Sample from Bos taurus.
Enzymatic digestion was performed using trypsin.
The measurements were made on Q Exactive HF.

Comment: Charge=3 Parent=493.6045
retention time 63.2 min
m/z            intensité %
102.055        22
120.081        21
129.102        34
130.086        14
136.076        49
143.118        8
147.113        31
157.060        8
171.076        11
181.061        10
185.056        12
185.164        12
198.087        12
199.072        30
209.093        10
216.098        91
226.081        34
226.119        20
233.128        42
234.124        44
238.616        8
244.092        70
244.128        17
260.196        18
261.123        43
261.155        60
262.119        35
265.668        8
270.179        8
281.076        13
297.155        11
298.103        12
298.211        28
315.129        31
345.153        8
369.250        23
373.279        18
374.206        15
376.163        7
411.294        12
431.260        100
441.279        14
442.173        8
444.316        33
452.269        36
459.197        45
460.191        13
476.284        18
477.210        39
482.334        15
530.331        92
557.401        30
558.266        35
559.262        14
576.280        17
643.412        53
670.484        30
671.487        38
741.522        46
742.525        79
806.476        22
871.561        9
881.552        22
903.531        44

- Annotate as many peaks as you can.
  147.113 (y1 +K), 261.155 (y2 +N), 431.260 (y4 +GI), 530.331 (y5 +V), 265.668 (y5++), 643.412 (y6 +I), 806.476 (y7 +Y), 903.531 (y8 +P), 452.269 (y8++), 262.119 (b2 +NF), 376.163 (b3 +N), 477.210 (b4 +T), 576.280 (b5 +V), 129.102 (y1-H2O), 130.086 (y1-NH3), 244.128 (y2-NH3), 459.197 (b4-H2O), 558.266 (b5-H2O), 234.124 (a2), 198.087 (int(NT-H2O)), 216.098 (int(NT)), 233.128 (int(PY-CO)), 261.123 (int(PY)), 270.179 (int(IVG)), 374.206 (int(PYI)), 120.081 (Imm-F), 136.076 (Imm-Y)

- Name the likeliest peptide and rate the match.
  NFNTVPYIVGINK
Assignment confidence: 99%
Alternatives: n/a
Further peaks fit a co-eluting peptide: NEALIALLK (2+), giving 244.092 (b2), 260.196 (y2), 315.129 (b3), 373.279 (y3), 444.316 (y4), 557.401 (y5), 670.484 (y6), 741.522 (y7)